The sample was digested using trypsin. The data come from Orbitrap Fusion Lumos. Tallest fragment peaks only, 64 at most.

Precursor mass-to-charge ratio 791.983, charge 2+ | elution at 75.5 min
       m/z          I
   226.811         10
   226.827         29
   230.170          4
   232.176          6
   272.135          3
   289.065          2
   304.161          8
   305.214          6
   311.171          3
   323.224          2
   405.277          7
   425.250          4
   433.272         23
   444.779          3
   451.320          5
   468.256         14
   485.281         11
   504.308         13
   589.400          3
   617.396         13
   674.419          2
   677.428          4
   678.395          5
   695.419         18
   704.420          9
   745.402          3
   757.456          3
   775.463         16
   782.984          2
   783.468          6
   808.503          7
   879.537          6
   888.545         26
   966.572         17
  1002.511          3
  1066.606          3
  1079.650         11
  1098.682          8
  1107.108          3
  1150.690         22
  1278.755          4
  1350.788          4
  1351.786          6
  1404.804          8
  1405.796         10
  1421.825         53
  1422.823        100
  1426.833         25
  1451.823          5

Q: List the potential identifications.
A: (tmtpro)-QALSALPLPVNR
Certainty: 0.99

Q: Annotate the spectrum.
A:
m/z 485.281: y4
m/z 695.419: y6 +PL
m/z 808.503: y7 +L
m/z 879.537: y8 +A
m/z 966.572: y9 +S
m/z 1079.650: y10 +L
m/z 1150.690: y11 +A
m/z 433.272: b1 +(tmtpro)-Q
m/z 504.308: b2 +A
m/z 617.396: b3 +L
m/z 704.420: b4 +S
m/z 775.463: b5 +A
m/z 888.545: b6 +L
m/z 1098.682: b8 +PL
m/z 272.135: y2-NH3
m/z 468.256: y4-NH3
m/z 678.395: y6-NH3
m/z 757.456: b5-H2O
m/z 405.277: a1
m/z 589.400: a3
m/z 782.984: p-H2O++
m/z 783.468: p-NH3++
m/z 311.171: int(PVN)
m/z 305.214: tag ion

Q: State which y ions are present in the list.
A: y4, y6, y7, y8, y9, y10 and y11.

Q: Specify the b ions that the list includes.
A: b1, b2, b3, b4, b5, b6 and b8.

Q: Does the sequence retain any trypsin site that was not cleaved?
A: It has none.